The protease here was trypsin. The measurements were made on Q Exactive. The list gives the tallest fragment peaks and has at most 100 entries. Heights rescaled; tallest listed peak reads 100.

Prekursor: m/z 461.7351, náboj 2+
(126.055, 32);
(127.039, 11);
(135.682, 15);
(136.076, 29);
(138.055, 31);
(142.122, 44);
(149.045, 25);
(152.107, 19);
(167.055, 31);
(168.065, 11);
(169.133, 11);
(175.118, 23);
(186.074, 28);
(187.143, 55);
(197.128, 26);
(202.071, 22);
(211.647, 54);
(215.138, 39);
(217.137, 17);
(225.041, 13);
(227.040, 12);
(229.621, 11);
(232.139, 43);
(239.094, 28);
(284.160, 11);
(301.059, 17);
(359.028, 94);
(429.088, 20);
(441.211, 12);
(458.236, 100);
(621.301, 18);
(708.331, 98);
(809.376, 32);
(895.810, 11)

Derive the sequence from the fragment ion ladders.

The precursor ion at m/z 461.7351 carries charge 2+, so its neutral mass is 921.456 Da.

Starting from water plus a proton (19.018), the y series reads from the C-terminus:
y1 175.118: +156.100 = R
y2 232.139: +57.021 = G
y4 458.236: +226.097 = a gap (could be E + P, in either order)
y5 621.301: +163.065 = Y
y6 708.331: +87.030 = S
y7 809.376: +101.045 = T
What remains between the final y ion and the whole peptide (MH+)? 113.09 = L/I

Partial sequence: LTSY(226.097 Da)GR. Any L could be I.

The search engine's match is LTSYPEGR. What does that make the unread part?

226.097 Da is PE, whose residues add up to 226.095.
Calculated mass 921.456 Da; observed 921.456 Da.

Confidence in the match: 99%
Peak assignments:
Imm-Y: 136.08
y1: 175.12
a2: 187.14
b2-H2O: 197.13
b2: 215.14
y4^2: 229.62
y2: 232.14
b3-H2O: 284.16
y4-NH3: 441.21
y4: 458.24
y5: 621.30
y6: 708.33
y7: 809.38